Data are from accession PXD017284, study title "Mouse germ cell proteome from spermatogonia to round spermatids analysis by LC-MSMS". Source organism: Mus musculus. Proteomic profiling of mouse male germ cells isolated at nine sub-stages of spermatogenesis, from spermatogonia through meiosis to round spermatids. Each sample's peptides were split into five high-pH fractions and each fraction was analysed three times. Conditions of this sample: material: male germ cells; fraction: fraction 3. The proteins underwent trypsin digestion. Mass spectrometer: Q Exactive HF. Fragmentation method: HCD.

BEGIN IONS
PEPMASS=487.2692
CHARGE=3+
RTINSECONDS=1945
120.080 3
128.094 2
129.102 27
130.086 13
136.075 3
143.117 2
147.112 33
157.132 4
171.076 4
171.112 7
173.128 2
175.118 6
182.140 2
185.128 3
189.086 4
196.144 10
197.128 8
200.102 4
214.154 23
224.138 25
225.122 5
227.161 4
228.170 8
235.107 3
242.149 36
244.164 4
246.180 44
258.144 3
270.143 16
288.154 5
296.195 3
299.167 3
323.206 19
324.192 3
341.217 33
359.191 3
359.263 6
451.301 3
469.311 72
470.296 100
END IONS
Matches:
1) IAAENSLHHVLQK (0.90)
Formula: C64H106N20O19
Share of listed intensity explained: 54%
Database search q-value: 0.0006
Observed mass: 1458.786 Da
Order taken from the database: I1-A2, A3-H9, V10-Q12
Fragment ions:
m/z 147.112: y1 +K
m/z 244.164: y4^2 +VLQ
m/z 185.128: b2 +IA
m/z 129.102: y1-H2O
m/z 130.086: y1-NH3
m/z 258.144: y2-NH3
m/z 469.311: y4-H2O
m/z 470.296: y4-NH3
m/z 157.132: a2
m/z 228.170: a3
m/z 341.217: internal VLQ